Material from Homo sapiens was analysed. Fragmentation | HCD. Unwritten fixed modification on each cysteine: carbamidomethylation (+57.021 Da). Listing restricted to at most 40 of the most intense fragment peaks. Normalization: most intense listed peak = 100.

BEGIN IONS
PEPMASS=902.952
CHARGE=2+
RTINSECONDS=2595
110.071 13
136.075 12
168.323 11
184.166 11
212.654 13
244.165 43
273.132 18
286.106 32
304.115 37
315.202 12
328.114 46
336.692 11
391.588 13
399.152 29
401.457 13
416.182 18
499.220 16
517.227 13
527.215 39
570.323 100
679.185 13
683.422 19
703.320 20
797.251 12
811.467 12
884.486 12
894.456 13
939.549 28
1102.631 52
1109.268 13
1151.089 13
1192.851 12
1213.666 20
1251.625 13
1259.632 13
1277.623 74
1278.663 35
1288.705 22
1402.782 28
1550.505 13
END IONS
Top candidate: SN[Deamidated]TVNWYQQLPGTAPK
Assignment confidence: 90%
From protein: Immunoglobulin lambda variable 1-44 (IGLV1-44, P01699) | Residues: 50-65 | Organism: Homo sapiens | Measured neutral mass: 1803.889 Da
Ions assigned:
- 244.165: y2+
- 315.202: y3+
- 570.323: y6+
- 811.467: y8+
- 304.115: b3+
- 517.227: b5+
- 286.106: b3-H2O+
- 499.220: b5-H2O+
- 136.075: imm(Y)